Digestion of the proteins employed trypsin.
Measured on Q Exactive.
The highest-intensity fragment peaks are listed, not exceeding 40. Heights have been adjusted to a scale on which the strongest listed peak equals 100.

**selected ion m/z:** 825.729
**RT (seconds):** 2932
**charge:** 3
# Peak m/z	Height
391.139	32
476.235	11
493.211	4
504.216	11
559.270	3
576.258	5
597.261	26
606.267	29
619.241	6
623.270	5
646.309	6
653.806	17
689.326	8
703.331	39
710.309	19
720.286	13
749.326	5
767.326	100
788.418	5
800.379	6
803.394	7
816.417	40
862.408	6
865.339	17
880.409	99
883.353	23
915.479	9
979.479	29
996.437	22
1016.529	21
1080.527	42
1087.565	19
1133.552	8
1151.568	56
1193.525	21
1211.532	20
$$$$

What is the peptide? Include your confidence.
DQM(ox)IDTYLNTLATVLGSM(ox)EEAK
How sure: very high

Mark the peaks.
y4 = 476.24; b4 = 504.22; y5-CH4SO = 559.27; b5 = 619.24; y5 = 623.27; y6-CH4SO = 646.31; y7-CH4SO = 703.33; y6 = 710.31; b6 = 720.29; y7-H2O = 749.33; y7 = 767.33; y8-CH4SO = 816.42; y8-H2O = 862.41; b7-H2O = 865.34; y8 = 880.41; b7 = 883.35; y9-CH4SO = 915.48; y9 = 979.48; b8 = 996.44; y10-CH4SO = 1016.53; y10 = 1080.53; y11-CH4SO = 1087.57; y11-H2O = 1133.55; y11 = 1151.57; b10-H2O = 1193.53; b10 = 1211.53

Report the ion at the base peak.
The m/z 767.326 peak is y7, meaning the last 7 residues (GSMEEAK), charge 1+.

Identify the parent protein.
Multiple organellar RNA editing factor 9, chloroplastic (MORF9, Q9LPZ1), residues 105 to 126 (shared; other genes: 1).

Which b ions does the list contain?
b4, b5, b6, b7, b8 and b10.